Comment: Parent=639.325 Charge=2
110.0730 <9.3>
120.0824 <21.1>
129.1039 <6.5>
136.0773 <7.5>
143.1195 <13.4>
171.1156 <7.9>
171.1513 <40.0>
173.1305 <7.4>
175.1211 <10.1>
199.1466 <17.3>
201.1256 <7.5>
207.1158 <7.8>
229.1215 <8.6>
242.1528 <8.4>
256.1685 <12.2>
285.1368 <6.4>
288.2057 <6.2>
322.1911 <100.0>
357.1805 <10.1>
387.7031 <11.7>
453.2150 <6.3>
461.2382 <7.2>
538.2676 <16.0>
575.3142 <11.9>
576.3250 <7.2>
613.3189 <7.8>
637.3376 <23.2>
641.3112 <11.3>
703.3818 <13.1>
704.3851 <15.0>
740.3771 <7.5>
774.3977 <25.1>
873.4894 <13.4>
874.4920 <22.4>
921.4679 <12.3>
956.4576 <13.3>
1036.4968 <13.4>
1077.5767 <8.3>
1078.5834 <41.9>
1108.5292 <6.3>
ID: GALDFHVTDFR, 0.99
Modifications: none
Bonds covered: 7 of 10
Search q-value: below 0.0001
Ion assignments:
- 110.0730: imm. H
- 120.0824: imm. F
- 173.1305: int VT-CO
- 175.1211: y1
- 201.1256: int VT
- 229.1215: int LD
- 242.1528: b3
- 285.1368: int FH
- 322.1911: y2
- 357.1805: b4
- 387.7031: y6++
- 453.2150: int HVTD
- 461.2382: y7++
- 538.2676: y4
- 613.3189: a6
- 637.3376: y5
- 641.3112: b6
- 740.3771: b7
- 774.3977: y6
- 921.4679: y7
- 956.4576: b9
- 1036.4968: y8
Likely co-fragmented peptide: VVGFGIQSAELR (2+), giving b2 199.1466, b3 256.1685, y2 288.2057, y6 703.3818, y8 873.4894, y10 1077.5767

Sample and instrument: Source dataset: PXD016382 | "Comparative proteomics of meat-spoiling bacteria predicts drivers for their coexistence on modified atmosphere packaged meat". Conditions of this sample: material: bacterial cells; medium: meat simulation medium; time: exponential growth phase. The digesting enzyme was trypsin. The fragmentation method was HCD, and the measurements were made on Q Exactive HF-X.